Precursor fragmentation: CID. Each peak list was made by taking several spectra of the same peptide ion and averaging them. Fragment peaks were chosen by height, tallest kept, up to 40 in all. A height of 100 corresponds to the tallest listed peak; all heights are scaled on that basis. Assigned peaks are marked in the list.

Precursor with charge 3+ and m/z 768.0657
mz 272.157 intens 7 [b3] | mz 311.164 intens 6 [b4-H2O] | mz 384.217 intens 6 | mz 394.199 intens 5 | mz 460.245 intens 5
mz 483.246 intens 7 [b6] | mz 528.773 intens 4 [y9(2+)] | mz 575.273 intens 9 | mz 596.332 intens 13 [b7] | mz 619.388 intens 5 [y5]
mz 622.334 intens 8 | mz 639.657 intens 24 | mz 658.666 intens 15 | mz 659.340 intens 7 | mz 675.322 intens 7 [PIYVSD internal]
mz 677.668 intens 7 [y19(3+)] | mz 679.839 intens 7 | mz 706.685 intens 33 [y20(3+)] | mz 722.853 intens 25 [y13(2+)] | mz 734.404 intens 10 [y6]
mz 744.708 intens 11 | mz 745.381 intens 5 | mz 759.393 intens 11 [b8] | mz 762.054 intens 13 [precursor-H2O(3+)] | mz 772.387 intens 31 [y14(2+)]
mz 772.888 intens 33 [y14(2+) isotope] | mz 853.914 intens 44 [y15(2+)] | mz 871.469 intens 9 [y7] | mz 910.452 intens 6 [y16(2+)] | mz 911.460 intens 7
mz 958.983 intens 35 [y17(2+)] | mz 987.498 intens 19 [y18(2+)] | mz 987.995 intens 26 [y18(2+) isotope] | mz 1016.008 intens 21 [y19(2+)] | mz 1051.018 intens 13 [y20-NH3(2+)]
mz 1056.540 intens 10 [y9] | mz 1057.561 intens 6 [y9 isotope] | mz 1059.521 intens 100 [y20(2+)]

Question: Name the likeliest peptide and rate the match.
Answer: AISGGPIYVSDSVGQHDFALLR - 0.99